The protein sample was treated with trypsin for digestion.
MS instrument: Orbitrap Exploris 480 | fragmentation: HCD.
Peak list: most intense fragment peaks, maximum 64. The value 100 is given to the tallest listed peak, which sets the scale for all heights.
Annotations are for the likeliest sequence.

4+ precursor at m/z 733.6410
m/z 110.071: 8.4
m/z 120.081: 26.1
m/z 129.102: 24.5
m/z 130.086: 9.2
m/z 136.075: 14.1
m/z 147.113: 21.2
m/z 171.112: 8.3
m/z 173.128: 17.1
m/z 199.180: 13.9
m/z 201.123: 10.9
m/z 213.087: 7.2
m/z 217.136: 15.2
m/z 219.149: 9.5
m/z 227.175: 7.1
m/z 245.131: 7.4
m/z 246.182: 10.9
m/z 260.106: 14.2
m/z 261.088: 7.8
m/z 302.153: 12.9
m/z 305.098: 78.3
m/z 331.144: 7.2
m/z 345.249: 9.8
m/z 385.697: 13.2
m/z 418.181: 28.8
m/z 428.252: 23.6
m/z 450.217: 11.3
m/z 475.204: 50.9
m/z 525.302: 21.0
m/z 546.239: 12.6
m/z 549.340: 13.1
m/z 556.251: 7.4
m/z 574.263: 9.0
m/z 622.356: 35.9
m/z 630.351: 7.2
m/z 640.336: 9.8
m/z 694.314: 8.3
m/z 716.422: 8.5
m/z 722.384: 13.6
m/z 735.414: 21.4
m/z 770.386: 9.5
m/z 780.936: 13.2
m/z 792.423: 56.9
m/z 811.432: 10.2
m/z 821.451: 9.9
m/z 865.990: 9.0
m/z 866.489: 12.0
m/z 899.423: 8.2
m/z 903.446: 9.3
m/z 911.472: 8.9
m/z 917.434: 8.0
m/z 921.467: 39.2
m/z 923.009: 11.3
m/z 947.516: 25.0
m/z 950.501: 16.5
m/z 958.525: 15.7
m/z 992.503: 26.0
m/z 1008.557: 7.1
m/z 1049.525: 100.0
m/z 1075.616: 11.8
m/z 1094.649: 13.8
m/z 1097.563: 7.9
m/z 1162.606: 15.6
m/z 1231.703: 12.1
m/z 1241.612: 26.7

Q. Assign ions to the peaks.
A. {"y_1 +K": 147.113, "y_4 +PPS": 428.252, "y_5 +P": 525.302, "y_6 +P": 622.356, "y_9 +PDL": 947.516, "y_10 +K": 1075.616, "y_12 +GV": 1231.703, "y_14++ +SL": 716.422, "y_15++ +E": 780.936, "y_17++ +GI": 865.990, "y_18++ +N": 923.009, "y_19++ +A": 958.525, "b_2 +MQ": 260.106, "b_3 +A": 331.144, "b_6 +AAT": 574.263, "b_9 +LTE": 917.434, "y_1-H2O": 129.102, "y_1-NH3": 130.086, "b_6-H2O": 556.251, "b_8-H2O": 770.386, "b_9-H2O": 899.423, "y_17++ isotope": 866.489}

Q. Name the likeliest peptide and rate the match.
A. MQAAATLTEVANGIESLGVKPDLPPPPSK (confidence 99%)
Probably mixed in: LLGSFEVFITDAR [z=2] - b_2 227.175, y_6 722.384, y_7 821.451, y_9 1097.563, y_11 1241.612